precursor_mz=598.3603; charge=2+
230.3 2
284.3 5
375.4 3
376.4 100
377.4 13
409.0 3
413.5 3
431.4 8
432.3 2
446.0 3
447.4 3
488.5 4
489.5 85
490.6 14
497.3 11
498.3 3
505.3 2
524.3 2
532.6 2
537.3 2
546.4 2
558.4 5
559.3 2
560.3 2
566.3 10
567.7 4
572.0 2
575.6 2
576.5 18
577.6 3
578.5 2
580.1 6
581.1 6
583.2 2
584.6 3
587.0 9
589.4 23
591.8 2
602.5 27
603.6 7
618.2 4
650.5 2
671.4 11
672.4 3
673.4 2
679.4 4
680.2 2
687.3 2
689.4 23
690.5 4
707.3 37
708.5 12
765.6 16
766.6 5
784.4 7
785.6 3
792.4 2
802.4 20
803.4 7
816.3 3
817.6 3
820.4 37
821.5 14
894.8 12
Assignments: 284.3 (b3-H2O), 376.4 (y1), 377.4 (y1 13C), 431.4 (b4), 432.3 (b4 13C), 489.5 (y2), 490.6 (y2 13C), 497.3 (y6^2), 566.3 (a5), 576.5 (b5-H2O), 577.6 (b5-H2O 13C), 584.6 (y3-H2O), 589.4 (prec-H2O^2), 602.5 (y3), 603.6 (y3 13C), 679.4 (a6), 689.4 (b6-H2O), 690.5 (b6-H2O 13C), 707.3 (b6), 765.6 (y4), 766.6 (y4 13C), 802.4 (b7-H2O), 803.4 (b7-H2O 13C), 820.4 (b7), 821.5 (b7 13C), 894.8 (y5)
Suggested sequence: TTVEYLIK(+229.16) (confidence 99%)
Error: -0.2 ppm
Explained intensity: 79%
Stretches of unproven order: none

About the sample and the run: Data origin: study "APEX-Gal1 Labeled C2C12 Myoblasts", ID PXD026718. Sample from Mus musculus. Recorded for this sample: strain: C2C12; material: myoblast cells; treatment: APEX-galectin-1 proximity labeling; extract: streptavidin enrichment of biotinylated proteins. Proteins were proteolysed with trypsin. The fragmentation method was CID, and the measurements were made on Orbitrap Fusion. Expect fragment mass errors of up to 0.5 m/z.